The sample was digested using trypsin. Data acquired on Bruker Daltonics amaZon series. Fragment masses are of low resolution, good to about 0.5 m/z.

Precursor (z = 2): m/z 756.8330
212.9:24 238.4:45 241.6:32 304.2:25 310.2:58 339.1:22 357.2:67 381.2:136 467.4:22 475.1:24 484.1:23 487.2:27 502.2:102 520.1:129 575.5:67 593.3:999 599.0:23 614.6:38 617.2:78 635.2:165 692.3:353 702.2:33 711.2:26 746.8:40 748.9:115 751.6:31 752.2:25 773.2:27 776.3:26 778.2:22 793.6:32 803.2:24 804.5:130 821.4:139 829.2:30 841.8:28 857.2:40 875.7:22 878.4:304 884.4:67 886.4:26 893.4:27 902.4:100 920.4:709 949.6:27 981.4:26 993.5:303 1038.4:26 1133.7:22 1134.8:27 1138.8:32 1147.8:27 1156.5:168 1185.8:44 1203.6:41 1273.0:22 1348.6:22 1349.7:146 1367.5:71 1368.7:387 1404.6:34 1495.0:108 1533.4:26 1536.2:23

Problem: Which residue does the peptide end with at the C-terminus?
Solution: Lysine (K).

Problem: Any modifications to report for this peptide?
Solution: No reportable modification.

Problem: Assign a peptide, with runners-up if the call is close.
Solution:
#1 SGPDYDWVPDAYK, probability 0.99

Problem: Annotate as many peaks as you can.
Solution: 310.2 y2 | 381.2 y3 | 593.3 y5 | 692.3 y6 | 878.4 y7 | 993.5 y8 | 1156.5 y9 | 1368.7 y11 | 357.2 b4 | 520.1 b5 | 635.2 b6 | 821.4 b7 | 920.4 b8 | 1203.6 b11 | 339.1 b4-H2O | 502.2 b5-H2O | 617.2 b6-H2O | 803.2 b7-H2O | 902.4 b8-H2O | 1348.6 b12-H2O

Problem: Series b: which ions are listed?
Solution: b4, b5, b6, b7, b8 and b11.

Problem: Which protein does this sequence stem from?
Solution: AprA (aprA, A6YCU3), residues 422 to 434.

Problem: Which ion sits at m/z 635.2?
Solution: The peak at m/z 635.2 is the ion b6, which here means the first 6 residues (SGPDYD), charge 1+.

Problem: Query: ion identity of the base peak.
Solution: Peak m/z 593.3 -> y5: the last 5 residues (PDAYK), charge 1+.